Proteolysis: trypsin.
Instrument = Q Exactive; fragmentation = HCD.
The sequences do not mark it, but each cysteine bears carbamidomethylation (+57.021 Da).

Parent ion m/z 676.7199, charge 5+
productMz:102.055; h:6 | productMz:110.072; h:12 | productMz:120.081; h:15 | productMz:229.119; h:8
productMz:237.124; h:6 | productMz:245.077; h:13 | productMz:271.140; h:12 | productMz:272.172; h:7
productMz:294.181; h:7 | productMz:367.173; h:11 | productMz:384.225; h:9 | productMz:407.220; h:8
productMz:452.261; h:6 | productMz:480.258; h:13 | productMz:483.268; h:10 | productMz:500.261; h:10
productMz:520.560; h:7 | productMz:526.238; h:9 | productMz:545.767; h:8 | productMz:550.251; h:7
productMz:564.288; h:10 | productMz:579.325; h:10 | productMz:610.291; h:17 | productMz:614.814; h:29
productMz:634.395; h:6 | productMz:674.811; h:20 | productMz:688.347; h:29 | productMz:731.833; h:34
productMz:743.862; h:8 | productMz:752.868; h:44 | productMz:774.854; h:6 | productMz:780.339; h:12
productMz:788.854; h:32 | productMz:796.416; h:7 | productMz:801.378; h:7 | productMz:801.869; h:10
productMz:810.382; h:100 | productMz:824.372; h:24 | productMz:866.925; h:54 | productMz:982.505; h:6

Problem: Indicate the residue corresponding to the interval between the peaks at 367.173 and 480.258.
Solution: Here the gap is 113.085, a match for leucine or isoleucine (L/I) with its residue mass of 113.084.

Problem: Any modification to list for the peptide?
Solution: Reportable modification: yes; deamidation on N10.

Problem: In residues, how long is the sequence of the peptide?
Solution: Residue count: 30.

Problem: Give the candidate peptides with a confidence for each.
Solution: TGAHLVSTHN[+0.9840]AEENNALDEFTQWSSRPNPR
ID confidence: 90%

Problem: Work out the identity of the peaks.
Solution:
imm E	102.06
imm H	110.07
imm F	120.08
internal LD	229.12
internal DE	245.08
y2	272.17
b4	367.17
y7++	407.22
a5	452.26
b5	480.26
y4	483.27
y8++	500.26
b15+++	526.24
b11++	545.77
y9++	564.29
b6	579.33
b12++	610.29
y10++	614.81
b13++	674.81
y11++	688.35
b14++	731.83
y12-H2O++	743.86
y12++	752.87
b15-NH3++	780.34
b15++	788.85
y13-H2O++	801.38
y13-NH3++	801.87
y13++	810.38
b16++	824.37
y14++	866.93